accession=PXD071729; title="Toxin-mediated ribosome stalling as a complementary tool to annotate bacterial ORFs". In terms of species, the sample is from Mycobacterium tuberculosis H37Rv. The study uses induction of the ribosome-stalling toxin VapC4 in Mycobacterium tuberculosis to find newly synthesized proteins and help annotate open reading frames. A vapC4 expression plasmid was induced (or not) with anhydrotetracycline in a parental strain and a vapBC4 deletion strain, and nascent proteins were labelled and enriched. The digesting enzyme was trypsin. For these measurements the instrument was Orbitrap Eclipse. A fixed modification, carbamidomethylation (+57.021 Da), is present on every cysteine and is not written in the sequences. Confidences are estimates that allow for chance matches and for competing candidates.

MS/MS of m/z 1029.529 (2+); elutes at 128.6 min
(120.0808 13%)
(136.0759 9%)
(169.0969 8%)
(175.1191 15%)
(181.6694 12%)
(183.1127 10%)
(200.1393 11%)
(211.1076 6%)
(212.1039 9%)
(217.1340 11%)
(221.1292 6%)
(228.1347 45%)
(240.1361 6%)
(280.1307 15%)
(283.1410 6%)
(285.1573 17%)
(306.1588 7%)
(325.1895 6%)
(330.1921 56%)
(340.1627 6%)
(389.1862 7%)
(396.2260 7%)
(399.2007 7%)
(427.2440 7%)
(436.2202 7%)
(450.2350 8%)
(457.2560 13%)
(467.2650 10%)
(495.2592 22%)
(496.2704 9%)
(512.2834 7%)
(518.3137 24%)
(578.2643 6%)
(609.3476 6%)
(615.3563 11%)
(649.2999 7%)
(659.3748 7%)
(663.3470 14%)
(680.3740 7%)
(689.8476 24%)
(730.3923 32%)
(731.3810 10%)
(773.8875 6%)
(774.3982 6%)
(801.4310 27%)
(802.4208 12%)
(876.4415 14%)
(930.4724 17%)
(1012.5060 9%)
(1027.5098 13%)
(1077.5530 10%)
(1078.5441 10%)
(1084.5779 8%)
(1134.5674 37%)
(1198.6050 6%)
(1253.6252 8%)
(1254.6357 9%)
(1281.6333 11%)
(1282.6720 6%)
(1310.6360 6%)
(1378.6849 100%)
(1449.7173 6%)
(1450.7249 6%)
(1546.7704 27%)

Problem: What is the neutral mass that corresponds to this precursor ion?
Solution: Using (m/z − 1.00728) × 2, the mass is 2057.043 Da.

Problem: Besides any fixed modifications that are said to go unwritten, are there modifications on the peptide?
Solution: No modifications to list.

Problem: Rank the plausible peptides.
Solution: LNIGNPAPFGFEAPDVIMR [99%]

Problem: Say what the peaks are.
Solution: y1 175.1191, y2 306.1588, y4 518.3137, y6 730.3923, y7 801.4310, y8 930.4724, y10 1134.5674, y11 1281.6333, y12 1378.6849, y12^2 689.8476, y13 1449.7173, y14 1546.7704, y14^2 773.8875, b2 228.1347, b5 512.2834, b7 680.3740, b2-NH3 211.1076, b5-NH3 495.2592, b7-NH3 663.3470, a2 200.1393, internal PA 169.0969, internal NP 212.1039, internal NPA 283.1410, internal NIG 285.1573, internal GNPA 340.1627, internal NIGN 399.2007, internal PFGFE 578.2643, internal PFGFEA 649.2999, immonium F 120.0808, y13 iso1 1450.7249